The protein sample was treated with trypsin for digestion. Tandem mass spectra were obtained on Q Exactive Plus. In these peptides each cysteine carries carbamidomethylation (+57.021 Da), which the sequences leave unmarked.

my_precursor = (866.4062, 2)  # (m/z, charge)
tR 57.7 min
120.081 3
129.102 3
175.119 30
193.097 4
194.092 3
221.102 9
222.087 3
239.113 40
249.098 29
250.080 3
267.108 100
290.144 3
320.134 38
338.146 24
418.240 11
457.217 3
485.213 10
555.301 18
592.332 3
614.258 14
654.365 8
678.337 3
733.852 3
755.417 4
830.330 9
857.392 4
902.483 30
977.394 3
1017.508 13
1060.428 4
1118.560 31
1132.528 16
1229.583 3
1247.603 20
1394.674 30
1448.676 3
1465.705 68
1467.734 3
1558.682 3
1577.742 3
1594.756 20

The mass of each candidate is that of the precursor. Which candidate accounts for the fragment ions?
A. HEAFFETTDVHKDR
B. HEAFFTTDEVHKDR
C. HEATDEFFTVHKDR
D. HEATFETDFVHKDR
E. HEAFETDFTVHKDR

Answer: E (HEAFETDFTVHKDR).

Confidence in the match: high
Fragment ions:
120.081,imm. F
175.119,y1
239.113,a2
249.098,b2-H2O
267.108,b2
290.144,y2
320.134,b3-H2O
338.146,b3
418.240,y3
457.217,a4
485.213,b4
555.301,y4
614.258,b5
654.365,y5
755.417,y6
830.330,b7
857.392,prec-H2O^2
902.483,y7
977.394,b8
1017.508,y8
1060.428,b9-H2O
1118.560,y9
1229.583,y10-H2O
1247.603,y10
1394.674,y11
1448.676,y12-NH3
1465.705,y12
1577.742,y13-NH3
1594.756,y13